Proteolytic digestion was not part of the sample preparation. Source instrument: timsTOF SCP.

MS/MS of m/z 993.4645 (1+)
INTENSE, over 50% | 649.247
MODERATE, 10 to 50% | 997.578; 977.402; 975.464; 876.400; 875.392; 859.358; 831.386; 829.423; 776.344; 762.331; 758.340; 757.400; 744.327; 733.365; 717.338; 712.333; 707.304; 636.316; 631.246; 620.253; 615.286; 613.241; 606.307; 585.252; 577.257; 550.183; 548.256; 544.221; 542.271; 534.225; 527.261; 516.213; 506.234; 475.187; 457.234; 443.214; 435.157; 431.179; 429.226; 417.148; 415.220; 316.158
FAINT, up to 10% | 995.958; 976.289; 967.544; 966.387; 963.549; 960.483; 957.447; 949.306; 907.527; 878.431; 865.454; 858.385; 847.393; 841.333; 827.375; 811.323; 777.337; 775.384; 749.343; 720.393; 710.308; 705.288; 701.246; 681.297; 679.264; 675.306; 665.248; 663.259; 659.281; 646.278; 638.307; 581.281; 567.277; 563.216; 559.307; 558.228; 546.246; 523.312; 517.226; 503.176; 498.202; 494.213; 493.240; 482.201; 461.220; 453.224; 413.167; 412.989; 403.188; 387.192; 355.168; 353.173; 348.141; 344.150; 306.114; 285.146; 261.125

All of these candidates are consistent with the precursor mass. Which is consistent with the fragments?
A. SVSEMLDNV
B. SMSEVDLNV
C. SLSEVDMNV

Option B: SMSEVDLNV. Compare the matched b and y ions: 4 for A, 8 for B and 3 for C.

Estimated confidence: confident, 99%
Identified fragments: 559.307 [y5]; 775.384 [y7]; 306.114 [b3]; 435.157 [b4]; 534.225 [b5]; 649.247 [b6]; 762.331 [b7]; 876.400 [b8]; 443.214 [y4-NH3]; 542.271 [y5-NH3]; 758.340 [y7-NH3]; 417.148 [b4-H2O]; 516.213 [b5-H2O]; 631.246 [b6-H2O]; 744.327 [b7-H2O]; 858.385 [b8-H2O]; 859.358 [b8-NH3]; 506.234 [a5]; 975.464 [precursor-H2O]; 344.150 [internal-EVD]; 431.179 [internal-SEVD]; 457.234 [internal-EVDL]